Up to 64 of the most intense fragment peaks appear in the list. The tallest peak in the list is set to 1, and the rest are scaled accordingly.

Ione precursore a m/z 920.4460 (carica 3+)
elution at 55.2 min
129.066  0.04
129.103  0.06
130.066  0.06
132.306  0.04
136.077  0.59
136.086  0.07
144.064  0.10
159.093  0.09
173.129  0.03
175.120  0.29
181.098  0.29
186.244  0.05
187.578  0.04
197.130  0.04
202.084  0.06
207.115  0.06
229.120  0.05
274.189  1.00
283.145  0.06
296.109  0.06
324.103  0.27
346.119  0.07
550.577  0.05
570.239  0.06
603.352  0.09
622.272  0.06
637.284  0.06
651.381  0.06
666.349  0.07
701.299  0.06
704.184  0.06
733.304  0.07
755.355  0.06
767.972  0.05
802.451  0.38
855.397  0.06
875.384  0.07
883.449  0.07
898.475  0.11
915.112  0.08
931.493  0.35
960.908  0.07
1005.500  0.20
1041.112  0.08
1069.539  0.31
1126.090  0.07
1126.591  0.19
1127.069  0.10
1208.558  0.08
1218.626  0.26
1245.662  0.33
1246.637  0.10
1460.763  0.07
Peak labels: 175.120 y_1 +R | 274.189 y_2 +V | 603.352 y_5 +ITD | 802.451 y_7 +AQ | 931.493 y_8 +E | 1245.662 y_11 +SNL | 883.449 y_15++ | 1005.500 y_17++ +MI | 1069.539 y_18++ +Q | 1126.090 y_19++ +L | 1218.626 y_21++ +GQ | 324.103 b_2 +YC(cam) | 622.272 b_5 +GQL | 733.304 b_6-NH3 | 296.109 a_2 | 202.084 SN internal | 346.119 C(cam)GQ internal | 136.077 imm Y | 1126.591 y_19++ isotope
Best candidate: YC(cam)GQLQMIQEQISNLEAQITDVR plus a sodium ion in place of a proton (+21.982 Da), site not determined, good
Protein match: Keratin, type I cytoskeletal 9 (KRT9, P35527)
Location: 405-427
Species: Homo sapiens
Measured neutral mass: 2758.316 Da

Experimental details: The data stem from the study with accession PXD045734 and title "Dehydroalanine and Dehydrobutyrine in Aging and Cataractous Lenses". Material from Homo sapiens was analysed. Recorded for this sample: material: lens fiber cells; extract: urea-insoluble fraction. Protein cleavage by trypsin. Fragmentation: HCD; instrument: Q Exactive.